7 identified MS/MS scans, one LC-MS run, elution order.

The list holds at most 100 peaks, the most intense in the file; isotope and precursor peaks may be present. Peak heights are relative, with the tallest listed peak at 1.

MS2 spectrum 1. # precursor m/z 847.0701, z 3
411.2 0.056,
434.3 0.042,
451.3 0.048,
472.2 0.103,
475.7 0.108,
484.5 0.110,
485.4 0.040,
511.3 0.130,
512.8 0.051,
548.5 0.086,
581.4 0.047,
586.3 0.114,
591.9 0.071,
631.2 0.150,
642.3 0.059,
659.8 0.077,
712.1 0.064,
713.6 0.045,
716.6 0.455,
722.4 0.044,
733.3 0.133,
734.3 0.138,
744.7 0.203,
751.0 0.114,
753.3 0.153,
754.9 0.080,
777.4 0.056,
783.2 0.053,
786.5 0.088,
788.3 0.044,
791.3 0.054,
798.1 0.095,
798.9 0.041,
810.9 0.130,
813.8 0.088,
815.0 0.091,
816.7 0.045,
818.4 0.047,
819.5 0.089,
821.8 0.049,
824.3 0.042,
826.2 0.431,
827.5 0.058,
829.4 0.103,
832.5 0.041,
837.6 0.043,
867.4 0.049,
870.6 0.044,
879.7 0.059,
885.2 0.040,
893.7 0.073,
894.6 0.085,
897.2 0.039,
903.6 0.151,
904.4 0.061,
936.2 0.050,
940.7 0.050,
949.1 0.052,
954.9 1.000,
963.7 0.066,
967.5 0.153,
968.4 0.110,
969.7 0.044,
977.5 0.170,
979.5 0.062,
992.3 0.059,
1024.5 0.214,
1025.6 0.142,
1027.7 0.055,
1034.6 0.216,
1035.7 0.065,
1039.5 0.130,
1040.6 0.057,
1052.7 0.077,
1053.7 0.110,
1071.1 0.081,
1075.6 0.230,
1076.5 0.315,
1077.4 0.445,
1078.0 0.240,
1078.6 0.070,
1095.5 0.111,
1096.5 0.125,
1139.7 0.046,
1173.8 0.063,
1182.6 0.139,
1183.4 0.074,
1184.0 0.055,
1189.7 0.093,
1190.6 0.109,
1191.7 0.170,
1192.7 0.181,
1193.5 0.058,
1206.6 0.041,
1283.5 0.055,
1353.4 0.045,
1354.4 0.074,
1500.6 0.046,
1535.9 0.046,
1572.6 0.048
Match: [+304.2071]-EFGDNTAGC[+57.0215]TSAGPHFNPLSR (confidence 99%)
Modified residues: a TMTpro tag on the N-terminus and carbamidomethylation on C9
Share of listed intensity explained: 31%
Termini: one end was not made by the enzyme
Peak assignments:
472.2  y4+
512.8  y9++
548.5  y10++
581.4  b2+
586.3  y5+
591.9  y11++
642.3  y12++
722.4  y13++
733.3  y6+
751.0  y14++
753.3  b4+
786.5  y15++
826.2  b14-H2O++
867.4  b5+
870.6  y7+
967.5  y8+
977.5  b16++
1024.5  y9+
1025.6  y9+ iso1
1034.6  b17++
1039.5  b7+
1040.6  b7+ iso1
1053.7  y20++
1095.5  y10+
1096.5  b8+
1139.7  b19++
1182.6  y11+
1283.5  y12+
1500.6  y14+
1572.6  b13+

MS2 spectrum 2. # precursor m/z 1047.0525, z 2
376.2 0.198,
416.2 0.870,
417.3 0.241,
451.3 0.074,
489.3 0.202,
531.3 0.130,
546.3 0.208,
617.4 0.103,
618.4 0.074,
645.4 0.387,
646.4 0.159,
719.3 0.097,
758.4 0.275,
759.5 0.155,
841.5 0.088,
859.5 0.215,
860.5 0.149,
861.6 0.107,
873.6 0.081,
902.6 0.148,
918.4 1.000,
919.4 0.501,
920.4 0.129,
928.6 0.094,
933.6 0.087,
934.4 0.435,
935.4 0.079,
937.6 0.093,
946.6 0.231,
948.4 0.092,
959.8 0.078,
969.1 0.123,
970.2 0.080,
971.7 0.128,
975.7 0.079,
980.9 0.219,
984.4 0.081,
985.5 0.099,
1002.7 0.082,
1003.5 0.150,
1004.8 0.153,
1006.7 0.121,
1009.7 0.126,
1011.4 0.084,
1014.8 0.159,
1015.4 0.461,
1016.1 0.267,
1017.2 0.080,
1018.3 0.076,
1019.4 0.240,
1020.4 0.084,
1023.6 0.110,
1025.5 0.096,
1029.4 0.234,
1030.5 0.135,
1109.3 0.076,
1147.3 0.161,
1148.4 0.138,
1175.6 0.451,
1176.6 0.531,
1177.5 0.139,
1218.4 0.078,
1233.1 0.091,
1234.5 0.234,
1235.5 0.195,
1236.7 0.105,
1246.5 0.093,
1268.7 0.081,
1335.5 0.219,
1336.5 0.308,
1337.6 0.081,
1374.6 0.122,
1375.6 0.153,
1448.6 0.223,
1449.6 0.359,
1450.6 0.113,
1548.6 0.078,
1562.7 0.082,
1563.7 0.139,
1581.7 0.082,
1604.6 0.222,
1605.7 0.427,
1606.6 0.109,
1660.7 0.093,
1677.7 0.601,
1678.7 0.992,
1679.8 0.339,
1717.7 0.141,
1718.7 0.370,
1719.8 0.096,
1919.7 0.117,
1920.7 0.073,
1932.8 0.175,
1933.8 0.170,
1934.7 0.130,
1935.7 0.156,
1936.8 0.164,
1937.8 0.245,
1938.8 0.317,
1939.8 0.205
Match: [+304.2071]-AIGVLTSGGDAQGMN[+0.9840]AAVR (confidence 99%)
Modified residues: a TMTpro tag on the N-terminus and deamidation on N15
Share of listed intensity explained: 41%
Peak assignments:
376.2  b1+
416.2  y4+
417.3  y4+ iso1
489.3  b2+
531.3  y5+
546.3  b3+
617.4  a4+
645.4  b4+
646.4  b4+ iso1
719.3  y7+
758.4  b5+
759.5  b5+ iso1
841.5  b6-H2O+
859.5  b6+
860.5  b6+ iso1
918.4  y9+
919.4  y9+ iso1
928.6  b7-H2O+
946.6  b7+
975.7  a8+
985.5  b8-H2O+
1003.5  b8+
1175.6  b10+
1234.5  y13+
1235.5  y13+ iso1
1246.5  b11+
1335.5  y14+
1374.6  b12+
1448.6  y15+
1562.7  b14+
1604.6  y17+
1660.7  b15-NH3+
1677.7  b15+

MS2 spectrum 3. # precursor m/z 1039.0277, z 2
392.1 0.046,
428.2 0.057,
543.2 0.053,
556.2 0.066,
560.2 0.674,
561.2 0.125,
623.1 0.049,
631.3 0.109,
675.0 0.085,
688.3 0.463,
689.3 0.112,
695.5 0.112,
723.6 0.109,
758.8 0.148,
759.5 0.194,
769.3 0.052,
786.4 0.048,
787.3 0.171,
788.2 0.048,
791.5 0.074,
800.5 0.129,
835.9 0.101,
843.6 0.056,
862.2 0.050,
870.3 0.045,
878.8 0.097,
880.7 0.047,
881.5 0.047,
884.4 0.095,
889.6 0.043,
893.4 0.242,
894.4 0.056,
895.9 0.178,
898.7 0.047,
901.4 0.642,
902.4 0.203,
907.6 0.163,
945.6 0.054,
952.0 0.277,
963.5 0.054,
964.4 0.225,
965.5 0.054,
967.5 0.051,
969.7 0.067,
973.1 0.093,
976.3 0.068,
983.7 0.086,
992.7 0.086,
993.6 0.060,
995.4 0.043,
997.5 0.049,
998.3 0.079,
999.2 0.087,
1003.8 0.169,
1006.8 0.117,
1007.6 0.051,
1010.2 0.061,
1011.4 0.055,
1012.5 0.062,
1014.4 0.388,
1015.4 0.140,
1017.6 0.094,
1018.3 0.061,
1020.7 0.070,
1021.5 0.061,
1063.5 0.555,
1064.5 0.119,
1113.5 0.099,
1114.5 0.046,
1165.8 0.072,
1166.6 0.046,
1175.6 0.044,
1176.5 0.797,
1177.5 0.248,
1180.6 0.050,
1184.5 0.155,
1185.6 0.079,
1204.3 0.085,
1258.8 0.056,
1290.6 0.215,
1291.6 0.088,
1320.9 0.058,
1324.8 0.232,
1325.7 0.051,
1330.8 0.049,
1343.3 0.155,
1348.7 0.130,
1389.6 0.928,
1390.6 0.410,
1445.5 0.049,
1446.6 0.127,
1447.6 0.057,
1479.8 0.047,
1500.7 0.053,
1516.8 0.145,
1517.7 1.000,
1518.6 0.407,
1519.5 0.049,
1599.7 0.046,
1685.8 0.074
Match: [+304.2071]-TNC[+57.0215]NVAVINVGAPAAGMN (confidence 99%)
Modified residues: a TMTpro tag on the N-terminus and carbamidomethylation on C3
Share of listed intensity explained: 63%
Termini: one end was not made by the enzyme
Peak assignments:
392.1  y4+
543.2  y6-NH3+
560.2  y6+
561.2  y6+ iso1
631.3  y7+
688.3  y8+
689.3  y8+ iso1
769.3  y9-H2O+
787.3  y9+
788.2  y9+ iso1
893.4  b5+
894.4  b5+ iso1
901.4  y10+
902.4  y10+ iso1
964.4  b6+
965.5  b6+ iso1
1014.4  y11+
1015.4  y11+ iso1
1063.5  b7+
1064.5  b7+ iso1
1113.5  y12+
1114.5  y12+ iso1
1176.5  b8+
1177.5  b8+ iso1
1184.5  y13+
1185.6  y13+ iso1
1290.6  b9+
1291.6  b9+ iso1
1389.6  b10+
1390.6  b10+ iso1
1446.6  b11+
1447.6  b11+ iso1
1500.7  b12-NH3+
1517.7  b12+
1518.6  b12+ iso1
1685.8  b14+

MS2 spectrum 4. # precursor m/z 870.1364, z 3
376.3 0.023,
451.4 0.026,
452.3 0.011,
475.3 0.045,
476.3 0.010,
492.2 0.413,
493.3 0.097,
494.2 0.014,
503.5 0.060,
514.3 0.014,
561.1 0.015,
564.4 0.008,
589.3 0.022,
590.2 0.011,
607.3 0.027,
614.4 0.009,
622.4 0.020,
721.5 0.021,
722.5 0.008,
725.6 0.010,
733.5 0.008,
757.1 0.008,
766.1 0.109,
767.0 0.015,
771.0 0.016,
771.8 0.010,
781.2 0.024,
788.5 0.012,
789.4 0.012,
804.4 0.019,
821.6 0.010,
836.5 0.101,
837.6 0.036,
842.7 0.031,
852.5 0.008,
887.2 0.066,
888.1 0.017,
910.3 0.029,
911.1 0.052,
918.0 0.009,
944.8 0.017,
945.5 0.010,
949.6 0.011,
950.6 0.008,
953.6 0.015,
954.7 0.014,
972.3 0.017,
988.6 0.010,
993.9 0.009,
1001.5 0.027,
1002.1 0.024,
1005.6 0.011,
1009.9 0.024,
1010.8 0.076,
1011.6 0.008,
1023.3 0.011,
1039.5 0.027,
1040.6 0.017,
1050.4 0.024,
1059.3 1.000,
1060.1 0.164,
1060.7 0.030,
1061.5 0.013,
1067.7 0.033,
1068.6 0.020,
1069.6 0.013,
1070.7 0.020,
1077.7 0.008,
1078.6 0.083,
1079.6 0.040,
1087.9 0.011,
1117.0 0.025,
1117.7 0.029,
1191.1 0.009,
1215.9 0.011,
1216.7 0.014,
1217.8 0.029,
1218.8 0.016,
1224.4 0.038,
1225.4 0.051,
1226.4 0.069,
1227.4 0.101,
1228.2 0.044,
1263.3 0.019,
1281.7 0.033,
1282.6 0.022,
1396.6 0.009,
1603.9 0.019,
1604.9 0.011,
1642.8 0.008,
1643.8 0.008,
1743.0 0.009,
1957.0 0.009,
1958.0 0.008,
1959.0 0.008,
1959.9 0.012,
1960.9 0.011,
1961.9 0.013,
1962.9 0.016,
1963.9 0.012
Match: [+304.2071]-AVFVDLEPTVIDEIRN[+0.9840]GPYR (confidence 90%)
Modified residues: a TMTpro tag on the N-terminus and deamidation on N16
Share of listed intensity explained: 58%
Peak assignments:
376.3  b1+
492.2  y4+
493.3  y4+ iso1
503.5  y8++
589.3  y5-H2O+
590.2  y5-H2O+ iso1
607.3  y5+
622.4  b3+
721.5  b4+
722.5  b4+ iso1
766.1  y13++
836.5  b5+
837.6  b5+ iso1
887.2  y15++
1001.5  b15++
1059.3  b16++
1060.7  b7-H2O+
1067.7  y18++
1078.6  b7+
1079.6  b7+ iso1
1117.0  y19++
1217.8  b19++

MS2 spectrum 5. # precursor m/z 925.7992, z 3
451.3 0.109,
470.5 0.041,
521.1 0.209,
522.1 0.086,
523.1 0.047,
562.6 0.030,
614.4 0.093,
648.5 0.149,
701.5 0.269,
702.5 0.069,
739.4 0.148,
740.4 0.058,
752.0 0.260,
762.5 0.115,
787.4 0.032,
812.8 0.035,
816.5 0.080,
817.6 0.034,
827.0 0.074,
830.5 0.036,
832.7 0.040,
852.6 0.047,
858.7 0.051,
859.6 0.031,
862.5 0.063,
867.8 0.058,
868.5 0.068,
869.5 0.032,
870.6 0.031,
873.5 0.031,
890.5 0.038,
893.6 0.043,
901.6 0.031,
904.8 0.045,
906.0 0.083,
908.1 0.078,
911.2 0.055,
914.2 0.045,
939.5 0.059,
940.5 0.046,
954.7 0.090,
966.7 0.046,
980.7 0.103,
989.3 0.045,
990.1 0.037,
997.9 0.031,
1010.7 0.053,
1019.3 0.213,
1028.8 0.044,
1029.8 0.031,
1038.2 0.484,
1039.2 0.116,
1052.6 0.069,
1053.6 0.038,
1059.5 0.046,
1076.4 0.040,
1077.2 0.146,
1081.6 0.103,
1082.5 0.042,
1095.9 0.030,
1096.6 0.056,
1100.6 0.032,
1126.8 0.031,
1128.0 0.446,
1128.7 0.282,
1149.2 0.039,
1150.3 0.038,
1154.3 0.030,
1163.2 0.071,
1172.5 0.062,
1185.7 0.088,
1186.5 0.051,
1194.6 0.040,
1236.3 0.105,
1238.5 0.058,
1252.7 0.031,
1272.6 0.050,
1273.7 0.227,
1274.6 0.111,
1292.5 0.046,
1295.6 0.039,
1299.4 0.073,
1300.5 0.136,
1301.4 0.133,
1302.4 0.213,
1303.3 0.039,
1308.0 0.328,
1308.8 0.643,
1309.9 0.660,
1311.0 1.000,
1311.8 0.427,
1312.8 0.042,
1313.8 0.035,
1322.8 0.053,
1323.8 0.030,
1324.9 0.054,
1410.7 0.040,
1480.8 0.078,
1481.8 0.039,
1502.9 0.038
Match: [+304.2071]-TAFDEAIAELDTLNEDSYK[+304.2071] plus a sodium ion in place of a proton (+21.982 Da), site not determined (confidence 90%)
Peak assignments:
451.3  y1+
614.4  y2+
701.5  y3+
702.5  y3+ iso1
739.4  b4+
740.4  b4+ iso1
752.0  b11++
762.5  y10++
816.5  y4+
817.6  y4+ iso1
827.0  y11++
862.5  y12++
868.5  b5+
869.5  b5+ iso1
939.5  b6+
954.7  y14++
980.7  b15++
1019.3  y15++
1038.2  b16++
1052.6  b7+
1053.6  b7+ iso1
1059.5  y6+
1081.6  b17++
1185.7  y18++
1252.7  b9+
1273.7  y8+
1274.6  y8+ iso1
1410.7  y9+
1502.9  b11+

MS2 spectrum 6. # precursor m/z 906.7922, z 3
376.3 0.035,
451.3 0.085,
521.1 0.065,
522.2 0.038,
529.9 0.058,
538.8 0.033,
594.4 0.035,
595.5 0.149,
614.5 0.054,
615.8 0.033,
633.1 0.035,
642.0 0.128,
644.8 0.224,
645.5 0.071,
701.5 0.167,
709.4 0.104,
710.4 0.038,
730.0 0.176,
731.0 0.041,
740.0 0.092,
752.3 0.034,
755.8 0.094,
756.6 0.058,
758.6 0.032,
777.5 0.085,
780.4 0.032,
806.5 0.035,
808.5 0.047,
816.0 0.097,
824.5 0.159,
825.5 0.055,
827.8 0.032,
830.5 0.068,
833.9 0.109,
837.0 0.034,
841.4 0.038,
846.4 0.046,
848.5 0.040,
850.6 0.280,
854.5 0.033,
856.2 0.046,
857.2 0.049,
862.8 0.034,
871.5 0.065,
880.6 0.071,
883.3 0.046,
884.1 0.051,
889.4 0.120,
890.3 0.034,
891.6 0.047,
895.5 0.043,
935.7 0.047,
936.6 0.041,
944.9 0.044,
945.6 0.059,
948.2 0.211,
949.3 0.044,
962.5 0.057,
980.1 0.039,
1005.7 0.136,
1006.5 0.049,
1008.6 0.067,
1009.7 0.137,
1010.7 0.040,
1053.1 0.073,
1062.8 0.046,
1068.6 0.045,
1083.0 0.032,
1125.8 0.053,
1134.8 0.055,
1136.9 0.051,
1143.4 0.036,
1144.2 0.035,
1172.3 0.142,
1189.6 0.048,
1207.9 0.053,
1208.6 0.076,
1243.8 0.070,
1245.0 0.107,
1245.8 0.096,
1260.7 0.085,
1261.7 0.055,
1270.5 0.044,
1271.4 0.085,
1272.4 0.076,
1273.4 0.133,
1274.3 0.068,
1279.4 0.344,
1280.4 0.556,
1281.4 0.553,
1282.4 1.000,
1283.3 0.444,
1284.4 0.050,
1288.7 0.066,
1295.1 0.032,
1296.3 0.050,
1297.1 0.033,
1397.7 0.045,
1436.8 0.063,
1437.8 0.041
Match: [+304.2071]-AAFDDAIAELDTLSEESYK[+304.2071] + a sodium ion in place of a proton (+21.982 Da) (site open) (confidence 90%)
Peak assignments:
376.3  b1+
451.3  y1+
594.4  b3+
614.5  y2+
642.0  y8++
701.5  y3+
709.4  b4+
710.4  b4+ iso1
755.8  y10++
806.5  b5-H2O+
824.5  b5+
825.5  b5+ iso1
830.5  y4+
895.5  b6+
948.2  y14++
1005.7  y15++
1008.6  b7+
1009.7  b16++
1068.6  y6+
1172.3  y18++
1208.6  b9+
1282.4  y8+
1283.3  y8+ iso1
1397.7  y9+
1436.8  b11+
1437.8  b11+ iso1

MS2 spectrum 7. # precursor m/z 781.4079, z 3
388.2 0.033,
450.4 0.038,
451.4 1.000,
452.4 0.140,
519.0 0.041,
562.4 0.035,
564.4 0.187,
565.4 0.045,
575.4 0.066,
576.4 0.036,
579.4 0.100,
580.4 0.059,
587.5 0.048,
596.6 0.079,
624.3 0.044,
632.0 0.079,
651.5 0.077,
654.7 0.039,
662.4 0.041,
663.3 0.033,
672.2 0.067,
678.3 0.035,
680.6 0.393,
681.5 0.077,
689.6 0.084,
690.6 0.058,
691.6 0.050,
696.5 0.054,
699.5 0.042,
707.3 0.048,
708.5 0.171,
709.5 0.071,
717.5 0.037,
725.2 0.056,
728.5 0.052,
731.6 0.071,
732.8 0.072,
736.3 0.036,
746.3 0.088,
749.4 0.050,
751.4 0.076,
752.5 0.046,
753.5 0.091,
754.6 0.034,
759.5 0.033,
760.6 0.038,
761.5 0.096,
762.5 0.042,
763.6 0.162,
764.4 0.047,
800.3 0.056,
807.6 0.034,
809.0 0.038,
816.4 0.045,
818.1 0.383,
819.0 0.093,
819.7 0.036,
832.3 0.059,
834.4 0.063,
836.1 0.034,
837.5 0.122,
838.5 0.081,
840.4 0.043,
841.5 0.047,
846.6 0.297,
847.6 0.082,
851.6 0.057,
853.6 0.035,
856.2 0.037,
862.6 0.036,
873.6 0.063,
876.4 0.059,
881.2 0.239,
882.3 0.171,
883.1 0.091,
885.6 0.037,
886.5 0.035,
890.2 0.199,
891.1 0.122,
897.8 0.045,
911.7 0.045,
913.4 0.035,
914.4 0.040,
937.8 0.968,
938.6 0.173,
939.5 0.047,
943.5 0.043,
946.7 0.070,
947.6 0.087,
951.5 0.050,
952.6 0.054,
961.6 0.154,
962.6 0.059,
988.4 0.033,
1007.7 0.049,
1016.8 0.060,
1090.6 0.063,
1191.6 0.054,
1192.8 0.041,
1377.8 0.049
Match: FYPEDVAEELIQDITQK[+304.2071] (confidence 99%)
Modified residues: a TMTpro tag on K17
Share of listed intensity explained: 30%
Peak assignments:
451.4  y1+
452.4  y1+ iso1
579.4  y2+
680.6  y3+
681.5  y3+ iso1
751.4  b6+
752.5  b6+ iso1
937.8  b16-H2O++
951.5  b8+

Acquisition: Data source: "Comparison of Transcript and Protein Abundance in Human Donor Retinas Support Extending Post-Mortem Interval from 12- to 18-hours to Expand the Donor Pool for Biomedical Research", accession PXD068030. Organism: Homo sapiens. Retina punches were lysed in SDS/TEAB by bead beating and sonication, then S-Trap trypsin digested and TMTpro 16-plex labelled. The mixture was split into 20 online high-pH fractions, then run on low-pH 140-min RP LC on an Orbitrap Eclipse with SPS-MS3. Recorded for this sample: material: retina (macular punch inferior to fovea); mixed in multiplex: post-mortem interval 12 h and 18 h, 7 donors; fraction: high pH fraction 22% acetonitrile. Digestion enzyme: trypsin. Acquisition: CID on Orbitrap Eclipse. Fragment m/z values are accurate only to about 0.5.